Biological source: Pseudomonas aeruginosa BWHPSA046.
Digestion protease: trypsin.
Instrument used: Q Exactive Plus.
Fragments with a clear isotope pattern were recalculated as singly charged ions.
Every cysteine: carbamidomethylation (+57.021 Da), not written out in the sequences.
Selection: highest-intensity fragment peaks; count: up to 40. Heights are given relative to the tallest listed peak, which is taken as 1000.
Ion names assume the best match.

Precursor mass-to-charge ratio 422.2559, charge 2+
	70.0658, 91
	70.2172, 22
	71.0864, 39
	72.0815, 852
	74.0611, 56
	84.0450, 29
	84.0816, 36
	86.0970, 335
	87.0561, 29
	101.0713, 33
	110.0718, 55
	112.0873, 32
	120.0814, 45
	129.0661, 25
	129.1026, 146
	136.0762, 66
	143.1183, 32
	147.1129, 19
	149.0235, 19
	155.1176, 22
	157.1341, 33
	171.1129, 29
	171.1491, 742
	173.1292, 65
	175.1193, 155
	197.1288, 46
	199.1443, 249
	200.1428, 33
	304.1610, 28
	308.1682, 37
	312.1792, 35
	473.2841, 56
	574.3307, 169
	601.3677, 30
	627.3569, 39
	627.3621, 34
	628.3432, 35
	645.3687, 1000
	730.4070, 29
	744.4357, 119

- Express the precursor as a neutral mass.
  842.497 Da; that is (m/z − 1.00728) times 2.

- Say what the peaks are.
  72.0815 -> imm. V, 74.0611 -> imm. T, 86.0970 -> imm. L/I, 87.0561 -> imm. N, 112.0873 -> imm. R-NH3, 143.1183 -> VA-CO internal, 171.1129 -> VA internal, 171.1491 -> a2, 175.1193 -> y1, 199.1443 -> b2, 473.2841 -> y4, 574.3307 -> y5, 627.3569 -> y6-H2O, 628.3432 -> y6-NH3, 645.3687 -> y6, 744.4357 -> y7

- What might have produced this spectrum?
  * VVATNALR (confidence 99%)

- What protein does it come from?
  Exopolyphosphatase (ppx, Q9S605), residues 91 to 98.

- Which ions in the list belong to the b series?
  b2.

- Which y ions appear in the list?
  y1, y4, y5, y6 and y7.

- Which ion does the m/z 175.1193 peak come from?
  The ion y1 accounts for m/z 175.1193: the last residue (R), charge 1+.